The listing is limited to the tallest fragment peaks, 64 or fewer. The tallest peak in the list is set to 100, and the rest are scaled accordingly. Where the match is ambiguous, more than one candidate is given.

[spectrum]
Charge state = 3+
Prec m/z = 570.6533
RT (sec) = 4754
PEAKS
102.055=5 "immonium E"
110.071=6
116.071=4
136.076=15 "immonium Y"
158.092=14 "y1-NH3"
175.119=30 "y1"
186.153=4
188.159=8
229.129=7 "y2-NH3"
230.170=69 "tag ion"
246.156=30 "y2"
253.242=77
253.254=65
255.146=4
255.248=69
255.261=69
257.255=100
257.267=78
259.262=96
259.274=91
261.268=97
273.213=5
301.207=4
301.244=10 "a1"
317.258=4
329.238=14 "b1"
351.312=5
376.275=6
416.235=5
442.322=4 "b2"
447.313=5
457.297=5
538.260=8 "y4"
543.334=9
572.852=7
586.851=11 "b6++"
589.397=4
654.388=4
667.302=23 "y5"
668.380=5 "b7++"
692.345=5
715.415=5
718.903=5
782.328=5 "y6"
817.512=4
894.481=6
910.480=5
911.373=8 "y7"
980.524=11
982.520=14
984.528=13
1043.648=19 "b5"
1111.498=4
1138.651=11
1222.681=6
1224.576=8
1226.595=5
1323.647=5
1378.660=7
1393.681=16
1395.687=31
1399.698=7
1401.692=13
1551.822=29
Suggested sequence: [TMT6plex]-VIK[TMT6plex]EDEYEAR 99%
Elemental formula: C70[13C]8H126N16[15N]2O24
Share of listed intensity explained: 21%
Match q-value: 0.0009
Protein match: Tyrosine-protein kinase (MGAL_10B092248B, A0A8B6FAT2)
Location: 399-408
Taxon: Mytilus galloprovincialis
Neutral mass: 1708.938 Da
Order taken from the database: none

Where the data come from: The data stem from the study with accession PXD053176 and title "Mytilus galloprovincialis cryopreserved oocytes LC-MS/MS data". Species: Mytilus galloprovincialis. Digested with trypsin. Note that the instrument was LTQ Orbitrap Elite.